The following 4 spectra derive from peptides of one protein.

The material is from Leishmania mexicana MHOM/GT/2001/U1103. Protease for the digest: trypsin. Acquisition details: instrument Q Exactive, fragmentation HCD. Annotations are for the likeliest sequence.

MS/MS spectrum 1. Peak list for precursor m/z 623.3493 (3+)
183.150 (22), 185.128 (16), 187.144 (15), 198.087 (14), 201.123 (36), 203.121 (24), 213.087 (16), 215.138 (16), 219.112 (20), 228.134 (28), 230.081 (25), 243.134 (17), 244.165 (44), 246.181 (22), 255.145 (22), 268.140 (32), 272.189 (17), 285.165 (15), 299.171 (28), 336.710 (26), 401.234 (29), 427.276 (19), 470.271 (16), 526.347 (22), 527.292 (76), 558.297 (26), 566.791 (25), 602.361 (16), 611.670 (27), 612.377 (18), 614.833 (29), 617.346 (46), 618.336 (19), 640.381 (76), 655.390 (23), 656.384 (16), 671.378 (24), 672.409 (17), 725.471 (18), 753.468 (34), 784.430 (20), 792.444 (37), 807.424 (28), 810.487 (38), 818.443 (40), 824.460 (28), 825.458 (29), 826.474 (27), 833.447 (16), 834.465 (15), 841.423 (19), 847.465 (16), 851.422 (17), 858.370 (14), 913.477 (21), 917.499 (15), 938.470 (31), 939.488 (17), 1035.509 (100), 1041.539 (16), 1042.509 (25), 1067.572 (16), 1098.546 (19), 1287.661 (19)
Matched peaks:
m/z 527.292: b4
m/z 640.381: b5
m/z 617.346: precursor-H2O(3+)
m/z 810.487: b7
m/z 792.444: y13(2+)
m/z 753.468: b6
m/z 268.140: b2-NH3
m/z 614.833: y10(2+)
m/z 401.234: y6(2+)
m/z 299.171: internal-LGQ
m/z 336.710: y5(2+)
m/z 558.297: y9(2+)
m/z 671.378: y11(2+)
m/z 655.390: y5-NH3
m/z 255.145: b4-H2O(2+)
m/z 526.347: y4-NH3
m/z 913.477: y7-NH3
m/z 784.430: y6-NH3
m/z 427.276: y3-NH3
m/z 1098.546: y9-NH3
m/z 725.471: a6
m/z 272.189: y4(2+)
m/z 672.409: y5
m/z 243.134: internal-IE
m/z 215.138: internal-IE-CO
m/z 1067.572: b9
m/z 847.465: b14(2+)
m/z 1041.539: y8-NH3
m/z 285.165: b2
Possible sequences:
* QRIELLGQEEEVLRR (confident)

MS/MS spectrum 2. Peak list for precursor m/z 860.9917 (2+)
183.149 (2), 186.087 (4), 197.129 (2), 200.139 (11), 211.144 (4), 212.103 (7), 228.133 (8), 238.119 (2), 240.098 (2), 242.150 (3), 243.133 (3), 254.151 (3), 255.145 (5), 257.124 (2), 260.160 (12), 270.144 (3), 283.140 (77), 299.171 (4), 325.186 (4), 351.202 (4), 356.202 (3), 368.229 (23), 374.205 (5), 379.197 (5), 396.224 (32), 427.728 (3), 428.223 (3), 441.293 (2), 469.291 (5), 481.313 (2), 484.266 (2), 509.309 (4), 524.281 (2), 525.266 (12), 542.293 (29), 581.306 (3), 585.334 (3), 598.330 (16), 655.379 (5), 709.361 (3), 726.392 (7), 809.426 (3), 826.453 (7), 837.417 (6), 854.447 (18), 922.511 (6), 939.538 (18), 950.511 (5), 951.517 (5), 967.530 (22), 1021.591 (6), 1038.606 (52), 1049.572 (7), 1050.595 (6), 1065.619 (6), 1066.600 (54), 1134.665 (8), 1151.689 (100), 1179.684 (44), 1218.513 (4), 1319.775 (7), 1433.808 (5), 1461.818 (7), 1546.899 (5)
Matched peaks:
m/z 1151.689: a10
m/z 283.140: internal-PAN
m/z 1066.600: b9
m/z 1038.606: a9
m/z 1179.684: b10
m/z 396.224: internal-IPAN
m/z 542.293: y5
m/z 967.530: b8
m/z 854.447: b7
m/z 939.538: a8
m/z 598.330: b5
m/z 525.266: y5-NH3
m/z 260.160: y2
m/z 1461.818: b13
m/z 1049.572: b9-NH3
m/z 726.392: b6
m/z 826.453: a7
m/z 837.417: b7-NH3
m/z 655.379: y6
m/z 469.291: b4
m/z 951.517: b8-NH3 M+1
m/z 950.511: b8-NH3
m/z 374.205: y3
m/z 299.171: internal-ANL
m/z 242.150: y2-H2O
m/z 243.133: y2-NH3
m/z 356.202: b3
m/z 709.361: b6-NH3
m/z 427.728: b7(2+)
m/z 581.306: b5-NH3
m/z 441.293: a4
m/z 484.266: b8(2+)
Possible sequences:
* RAQLEQQLVIPANLQ (confident)

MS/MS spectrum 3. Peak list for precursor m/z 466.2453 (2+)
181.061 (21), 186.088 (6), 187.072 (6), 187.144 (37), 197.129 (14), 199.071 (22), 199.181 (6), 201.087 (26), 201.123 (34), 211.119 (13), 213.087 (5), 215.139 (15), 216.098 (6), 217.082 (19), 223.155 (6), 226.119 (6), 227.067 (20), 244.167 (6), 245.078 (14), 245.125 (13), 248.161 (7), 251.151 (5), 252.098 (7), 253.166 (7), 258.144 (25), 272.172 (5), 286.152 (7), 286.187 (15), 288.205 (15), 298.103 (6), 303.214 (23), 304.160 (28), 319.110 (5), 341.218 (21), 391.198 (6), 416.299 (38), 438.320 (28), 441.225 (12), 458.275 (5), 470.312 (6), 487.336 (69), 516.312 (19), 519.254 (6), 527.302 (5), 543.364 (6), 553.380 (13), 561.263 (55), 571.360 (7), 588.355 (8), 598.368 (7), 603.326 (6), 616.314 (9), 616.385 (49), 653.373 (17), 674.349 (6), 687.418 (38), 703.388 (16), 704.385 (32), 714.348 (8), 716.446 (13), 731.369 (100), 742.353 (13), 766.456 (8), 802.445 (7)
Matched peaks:
m/z 731.369: y7
m/z 561.263: y5
m/z 201.123: b2
m/z 304.160: y2
m/z 258.144: b3
m/z 341.218: internal-LGLG
m/z 714.348: y7-NH3
m/z 286.152: y2-H2O
m/z 674.349: y6
Possible sequences:
* SLGLGAEER (fairly confident)

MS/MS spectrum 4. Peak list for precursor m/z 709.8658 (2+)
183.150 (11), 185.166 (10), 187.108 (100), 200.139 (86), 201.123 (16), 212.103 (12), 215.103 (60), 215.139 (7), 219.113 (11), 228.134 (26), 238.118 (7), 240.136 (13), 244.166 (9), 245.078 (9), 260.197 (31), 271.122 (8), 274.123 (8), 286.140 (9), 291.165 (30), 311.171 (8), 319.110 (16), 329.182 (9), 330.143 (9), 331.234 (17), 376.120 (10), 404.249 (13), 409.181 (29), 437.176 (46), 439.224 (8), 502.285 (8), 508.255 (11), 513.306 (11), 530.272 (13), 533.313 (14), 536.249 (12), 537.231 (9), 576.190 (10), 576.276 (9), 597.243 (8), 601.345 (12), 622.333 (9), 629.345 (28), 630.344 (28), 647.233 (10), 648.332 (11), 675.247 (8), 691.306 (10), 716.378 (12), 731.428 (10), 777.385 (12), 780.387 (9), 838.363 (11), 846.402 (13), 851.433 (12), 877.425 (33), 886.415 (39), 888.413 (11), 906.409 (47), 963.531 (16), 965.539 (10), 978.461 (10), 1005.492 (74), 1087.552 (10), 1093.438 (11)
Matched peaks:
m/z 187.108: a2
m/z 1005.492: y9
m/z 215.103: b2
m/z 886.415: b8
m/z 260.197: y2
m/z 331.234: y3
m/z 533.313: y5
m/z 777.385: y7
m/z 513.306: b5
m/z 648.332: y6
m/z 888.413: y8-H2O
m/z 376.120: internal-EDM
m/z 286.140: b3
m/z 274.123: internal-MAA
Possible sequences:
* DVAKVEEDMAALK (confident)

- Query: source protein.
  Dynein arm light chain (LMXM_21_1020, E9AV86).

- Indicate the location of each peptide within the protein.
  SLGLGAEER (103-111), DVAKVEEDMAALK (239-251), QRIELLGQEEEVLRR (252-266), RAQLEQQLVIPANLQ (301-315).

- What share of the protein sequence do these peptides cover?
  Together they cover 52 out of 315 residues (17%).